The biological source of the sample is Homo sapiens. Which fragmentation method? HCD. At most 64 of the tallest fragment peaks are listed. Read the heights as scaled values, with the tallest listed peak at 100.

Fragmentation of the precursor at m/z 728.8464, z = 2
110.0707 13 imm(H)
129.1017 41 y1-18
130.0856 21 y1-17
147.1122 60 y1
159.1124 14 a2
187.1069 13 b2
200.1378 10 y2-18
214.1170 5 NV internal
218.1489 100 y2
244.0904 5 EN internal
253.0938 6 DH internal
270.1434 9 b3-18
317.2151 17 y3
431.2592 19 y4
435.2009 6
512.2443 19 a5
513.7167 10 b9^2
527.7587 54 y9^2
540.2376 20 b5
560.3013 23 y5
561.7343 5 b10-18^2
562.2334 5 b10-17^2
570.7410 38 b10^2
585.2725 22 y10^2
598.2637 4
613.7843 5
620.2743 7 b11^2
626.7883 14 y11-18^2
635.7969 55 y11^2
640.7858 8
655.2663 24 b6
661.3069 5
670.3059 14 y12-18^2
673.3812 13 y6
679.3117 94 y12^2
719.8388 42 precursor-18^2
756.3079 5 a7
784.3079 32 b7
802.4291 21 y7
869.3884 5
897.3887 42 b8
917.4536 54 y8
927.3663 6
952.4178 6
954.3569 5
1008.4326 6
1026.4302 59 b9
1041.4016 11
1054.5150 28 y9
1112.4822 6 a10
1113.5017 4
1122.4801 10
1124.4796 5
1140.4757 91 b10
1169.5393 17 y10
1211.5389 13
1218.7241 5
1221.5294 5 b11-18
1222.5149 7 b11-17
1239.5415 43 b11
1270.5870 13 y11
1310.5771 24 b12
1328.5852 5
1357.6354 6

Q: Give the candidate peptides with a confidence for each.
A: VSTDHDEIENVAK
Confidence: confident

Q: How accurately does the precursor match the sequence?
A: The m/z should be 728.8494 in theory, so the error is -4.1 ppm.